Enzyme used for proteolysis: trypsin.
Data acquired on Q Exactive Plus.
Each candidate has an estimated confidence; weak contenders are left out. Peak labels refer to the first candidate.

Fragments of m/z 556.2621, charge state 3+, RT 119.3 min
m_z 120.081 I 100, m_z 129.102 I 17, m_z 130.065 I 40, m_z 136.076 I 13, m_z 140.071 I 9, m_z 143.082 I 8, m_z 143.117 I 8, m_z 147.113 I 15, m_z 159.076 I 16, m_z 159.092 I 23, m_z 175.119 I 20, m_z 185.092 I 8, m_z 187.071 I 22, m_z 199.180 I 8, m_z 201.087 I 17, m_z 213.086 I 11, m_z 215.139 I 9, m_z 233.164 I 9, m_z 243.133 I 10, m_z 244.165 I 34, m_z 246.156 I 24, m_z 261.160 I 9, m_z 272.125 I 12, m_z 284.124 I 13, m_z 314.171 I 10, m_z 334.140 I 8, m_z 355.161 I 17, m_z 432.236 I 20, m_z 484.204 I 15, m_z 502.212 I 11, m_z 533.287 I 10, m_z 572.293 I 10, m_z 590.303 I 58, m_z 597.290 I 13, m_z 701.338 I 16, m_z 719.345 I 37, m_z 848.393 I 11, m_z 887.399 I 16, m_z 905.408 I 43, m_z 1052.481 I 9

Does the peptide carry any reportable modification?
None.

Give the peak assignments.
y1	175.119
y2	246.156
y3	432.236
y4	533.287
y5	590.303
y6	719.345
y7	848.393
y8	905.408
y9	1052.481
b5	502.212
y5-H2O	572.293
y6-H2O	701.338
y8-H2O	887.399
b2-H2O	213.086
b3-H2O	284.124
b4-H2O	355.161
b5-H2O	484.204
b6-H2O	597.290
int AA	143.082
int GT	159.076
int GE	187.071
int AE	201.087
int EL-CO	215.139
int LF-CO	233.164
int EL	243.133
int LF	261.160
int AAE	272.125
int AEL	314.171
int FGE	334.140
imm F	120.081
imm W	159.092

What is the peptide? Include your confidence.
ETAAELFGEEGTWAR
ID confidence: very high

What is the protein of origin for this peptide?
Eukaryotic translation initiation factor isoform 4G-1 (EIF(ISO)4G1, Q93ZT6), residues 96 to 110 (not unique: other genes encoding it, 1).

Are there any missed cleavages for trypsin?
None.

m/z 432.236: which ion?
Ion y3 is the peak at m/z 432.236: the last 3 residues (WAR), charge 1+.

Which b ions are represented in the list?
b5.